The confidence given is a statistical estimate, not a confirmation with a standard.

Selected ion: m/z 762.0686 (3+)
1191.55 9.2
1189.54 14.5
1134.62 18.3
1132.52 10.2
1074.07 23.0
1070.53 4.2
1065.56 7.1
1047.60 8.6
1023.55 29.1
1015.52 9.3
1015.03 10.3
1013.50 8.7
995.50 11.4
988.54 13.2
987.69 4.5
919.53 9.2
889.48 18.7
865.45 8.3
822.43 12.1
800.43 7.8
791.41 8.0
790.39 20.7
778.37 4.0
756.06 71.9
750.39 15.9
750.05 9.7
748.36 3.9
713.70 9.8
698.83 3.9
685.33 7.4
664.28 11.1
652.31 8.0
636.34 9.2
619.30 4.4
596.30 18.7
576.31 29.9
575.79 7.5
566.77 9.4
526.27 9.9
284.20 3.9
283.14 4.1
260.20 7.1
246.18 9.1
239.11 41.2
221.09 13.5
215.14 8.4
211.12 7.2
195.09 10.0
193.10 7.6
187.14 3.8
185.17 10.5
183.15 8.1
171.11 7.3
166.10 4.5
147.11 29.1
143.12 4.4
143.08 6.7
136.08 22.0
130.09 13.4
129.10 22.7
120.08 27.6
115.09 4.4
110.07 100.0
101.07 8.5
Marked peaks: 147.11 y1+ +K, 260.20 y2+ +L, 919.53 y7+, 1047.60 y8+ +Q, 1134.62 y9+ +S, 636.34 y10++ +H, 800.43 y13++ +ISQ, 1023.55 y17++, 1074.07 y18++ +T, 239.11 b2+ +HT, 685.33 b6+, 1013.50 b9+ +ISQ, 575.79 b10++ +H, 619.30 b11++ +S, 129.10 y1-H2O+, 130.09 y1-NH3+, 1015.03 y17-NH3++, 1065.56 y18-NH3++, 995.50 b9-H2O+, 211.12 a2+, 756.06 precursor-H2O+++, 101.07 immonium Q, 110.07 immonium H, 120.08 immonium F
Potential peptides:
1. HTGFLEISQHSQEFINRLK [99%]
Formula: C102H158N30O30; Calculated mass: 2283.1760 Da; Organism: Homo sapiens; Precursor neutral mass: 2283.184 Da

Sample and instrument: Sample organism: Homo sapiens. Sample conditions: method: Q Exactive, LC-MS/MS. Protease for the digest: trypsin. Dissociation method: HCD.